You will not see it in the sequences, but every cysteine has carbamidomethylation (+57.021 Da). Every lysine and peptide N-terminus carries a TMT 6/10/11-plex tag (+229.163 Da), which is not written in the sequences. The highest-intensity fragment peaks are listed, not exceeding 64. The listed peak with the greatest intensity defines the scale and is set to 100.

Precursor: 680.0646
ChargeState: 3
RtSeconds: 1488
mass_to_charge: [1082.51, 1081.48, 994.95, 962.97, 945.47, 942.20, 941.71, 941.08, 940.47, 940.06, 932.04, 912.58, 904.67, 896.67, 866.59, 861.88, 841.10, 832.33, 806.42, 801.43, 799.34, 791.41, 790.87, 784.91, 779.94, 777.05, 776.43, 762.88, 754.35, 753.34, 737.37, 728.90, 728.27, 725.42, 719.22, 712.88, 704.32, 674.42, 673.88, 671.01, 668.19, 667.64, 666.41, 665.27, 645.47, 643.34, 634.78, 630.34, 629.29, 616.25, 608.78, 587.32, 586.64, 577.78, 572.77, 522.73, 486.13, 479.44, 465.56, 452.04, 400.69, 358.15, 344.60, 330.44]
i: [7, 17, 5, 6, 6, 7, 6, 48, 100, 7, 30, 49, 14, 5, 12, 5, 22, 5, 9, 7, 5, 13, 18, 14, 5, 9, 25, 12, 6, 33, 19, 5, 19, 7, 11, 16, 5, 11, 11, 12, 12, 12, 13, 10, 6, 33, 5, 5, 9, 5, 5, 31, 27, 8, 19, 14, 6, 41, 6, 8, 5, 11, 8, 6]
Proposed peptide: QKLESQISTLYGGR (confidence 99%)
Chemical formula: C84[13C]8H154N22[15N]2O27 | Precursor mass error: +4.7 ppm | Bonds covered: 7 of 13 | Protein match: ATP-dependent zinc metalloprotease FtsH (ftsH, Q8X9L0) | Protein's organism: Escherichia coli | Neutral mass: 2037.172 Da
Assignments:
mz,ion
358.15,b1
479.44,b4²⁺
522.73,b5²⁺
587.32,b6²⁺
643.34,b7²⁺
666.41,y6
674.42,precursor-H2O³⁺
737.37,b9²⁺
753.34,y7
754.35,y7 M+1
784.91,b10-H2O²⁺
841.10,y13²⁺
866.59,y8 or b11-H2O²⁺
940.47,b4-NH3
1081.48,y10
1082.51,y10 M+1

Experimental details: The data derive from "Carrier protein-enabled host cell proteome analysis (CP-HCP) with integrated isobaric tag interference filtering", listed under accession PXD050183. Sample origin: Escherichia coli. The sample: strain: DH5-alpha; material: cell lysate digest; medium: LB broth. Peptides were generated by digestion with trypsin. These are CID spectra acquired on Orbitrap Fusion. Fragments were measured at unit resolution, so match them within 0.5 m/z.